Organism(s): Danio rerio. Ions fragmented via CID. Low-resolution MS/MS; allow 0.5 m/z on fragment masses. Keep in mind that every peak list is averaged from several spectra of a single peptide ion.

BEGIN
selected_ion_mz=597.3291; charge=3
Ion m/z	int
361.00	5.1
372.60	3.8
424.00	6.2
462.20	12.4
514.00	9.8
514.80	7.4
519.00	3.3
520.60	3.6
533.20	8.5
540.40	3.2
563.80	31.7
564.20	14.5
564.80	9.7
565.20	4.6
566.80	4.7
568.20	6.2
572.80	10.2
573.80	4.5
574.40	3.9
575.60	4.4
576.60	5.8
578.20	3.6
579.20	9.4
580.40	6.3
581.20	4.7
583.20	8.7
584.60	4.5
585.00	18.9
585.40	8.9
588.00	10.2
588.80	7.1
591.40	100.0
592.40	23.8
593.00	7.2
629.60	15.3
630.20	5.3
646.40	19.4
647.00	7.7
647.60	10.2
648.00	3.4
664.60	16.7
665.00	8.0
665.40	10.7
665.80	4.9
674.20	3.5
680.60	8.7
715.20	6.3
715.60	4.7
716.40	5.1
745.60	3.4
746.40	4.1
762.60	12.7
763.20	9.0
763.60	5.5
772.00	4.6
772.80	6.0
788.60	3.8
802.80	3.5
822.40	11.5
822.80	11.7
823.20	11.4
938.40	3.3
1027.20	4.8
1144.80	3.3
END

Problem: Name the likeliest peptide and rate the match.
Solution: ISVMGGEQAATVLATITK
Posterior probability: 99%
Could also be: n/a

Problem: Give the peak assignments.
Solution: 462.20 (y4); 533.20 (y5); 563.80 (b12-H2O²⁺); 572.80 (b12²⁺); 591.40 (prec-H2O³⁺); 629.60 (b13²⁺); 646.40 (y6); 664.60 (b14²⁺); 674.20 (b7); 680.60 (y14²⁺); 772.00 (b16²⁺); 822.80 (b17²⁺)

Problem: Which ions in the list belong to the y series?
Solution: y4, y5, y6 and y14.

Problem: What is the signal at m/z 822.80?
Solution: The ion at m/z 822.80 is b17²⁺, corresponding to the first 17 residues (ISVMGGEQAATVLATIT), charge 2+.

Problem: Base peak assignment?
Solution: Assignment for m/z 591.40: prec-H2O³⁺, i.e. the whole peptide after loss of water.